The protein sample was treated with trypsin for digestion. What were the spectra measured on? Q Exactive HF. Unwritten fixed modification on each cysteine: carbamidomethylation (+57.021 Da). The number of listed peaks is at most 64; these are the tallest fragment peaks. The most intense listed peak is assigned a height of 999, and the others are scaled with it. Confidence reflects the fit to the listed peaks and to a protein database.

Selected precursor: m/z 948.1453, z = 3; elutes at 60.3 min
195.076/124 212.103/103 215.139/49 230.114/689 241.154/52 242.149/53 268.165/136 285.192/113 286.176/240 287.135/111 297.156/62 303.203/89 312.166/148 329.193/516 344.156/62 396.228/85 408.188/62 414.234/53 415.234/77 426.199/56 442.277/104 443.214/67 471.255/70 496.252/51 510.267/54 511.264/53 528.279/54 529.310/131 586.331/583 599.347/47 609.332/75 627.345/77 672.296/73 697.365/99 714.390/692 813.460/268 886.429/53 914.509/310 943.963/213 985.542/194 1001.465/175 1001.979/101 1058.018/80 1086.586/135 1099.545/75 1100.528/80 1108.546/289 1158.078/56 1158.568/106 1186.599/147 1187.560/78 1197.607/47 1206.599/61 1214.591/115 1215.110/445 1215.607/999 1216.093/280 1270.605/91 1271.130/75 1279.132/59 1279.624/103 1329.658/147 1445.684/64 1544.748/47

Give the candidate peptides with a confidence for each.
* AITQGGVTLDGERVDDETATVQGSLPGR - confident, 99%

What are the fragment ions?
212.103,internal TQ-H2O
215.139,internal IT
230.114,internal TQ
268.165,b3-H2O
286.176,b3
287.135,internal TQG
312.166,y3-NH3
329.193,y3
344.156,internal TQGG
396.228,b4-H2O
414.234,b4
442.277,y4
471.255,b5
510.267,b6-H2O
528.279,b6
529.310,y5
586.331,y6
599.347,a7
609.332,b7-H2O
627.345,b7
697.365,y7-NH3
714.390,y7
813.460,y8
914.509,y9
943.963,y18^2
985.542,y10
1001.465,y19^2
1058.018,y20^2
1086.586,y11
1099.545,y21-H2O^2
1108.546,y21^2
1158.078,y22^2
1186.599,y23^2
1197.607,y12-H2O
1206.599,y24-NH3^2
1215.110,y24^2
1215.607,y24^2 13C
1270.605,y25-NH3^2
1279.132,y25^2
1279.624,y25^2 13C
1329.658,y26^2
1445.684,y14
1544.748,y15